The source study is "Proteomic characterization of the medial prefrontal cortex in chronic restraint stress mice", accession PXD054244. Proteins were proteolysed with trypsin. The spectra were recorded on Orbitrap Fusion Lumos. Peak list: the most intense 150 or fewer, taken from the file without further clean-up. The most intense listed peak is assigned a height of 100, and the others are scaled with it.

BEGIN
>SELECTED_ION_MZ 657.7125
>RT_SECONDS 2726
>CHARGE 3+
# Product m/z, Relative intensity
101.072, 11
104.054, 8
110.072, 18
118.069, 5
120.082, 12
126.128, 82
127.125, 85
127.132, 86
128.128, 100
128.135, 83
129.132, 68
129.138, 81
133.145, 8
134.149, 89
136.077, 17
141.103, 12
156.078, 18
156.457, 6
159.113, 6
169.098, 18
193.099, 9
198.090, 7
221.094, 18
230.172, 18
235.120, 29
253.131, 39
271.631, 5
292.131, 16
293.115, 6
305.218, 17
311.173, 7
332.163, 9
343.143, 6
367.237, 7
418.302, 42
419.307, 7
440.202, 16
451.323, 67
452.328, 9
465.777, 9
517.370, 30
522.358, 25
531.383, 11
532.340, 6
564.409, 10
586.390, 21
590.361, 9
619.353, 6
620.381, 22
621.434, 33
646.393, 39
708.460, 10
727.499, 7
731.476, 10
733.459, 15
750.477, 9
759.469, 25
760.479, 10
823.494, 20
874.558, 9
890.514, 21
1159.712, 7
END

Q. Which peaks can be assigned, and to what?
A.
y(1) 451.323
y(2) 522.358
y(3) 621.434
y(4) 750.477
b(1) 418.302
b(2) 532.340
b(3) 646.393
b(4) 759.469
b(5) 890.514
y(4)-NH3 733.459
a(4) 731.476
internal PAY 332.163
immonium M 104.054
immonium Y 136.077
intact tag 305.218
reporter ion 126.128
reporter ion 127.125
reporter ion 127.132
reporter ion 128.128
reporter ion 128.135
reporter ion 129.132
reporter ion 129.138
reporter ion 133.145
reporter ion 134.149
b(1) isotope 419.307
y(1) isotope 452.328
b(4) isotope 760.479

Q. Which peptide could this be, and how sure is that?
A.
1) (tmtpro)-INNLMPAYEVAK(tmtpro) (99%)

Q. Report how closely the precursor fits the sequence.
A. Calc. m/z 657.7125, error 0.0 ppm.

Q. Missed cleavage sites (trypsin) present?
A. None were missed.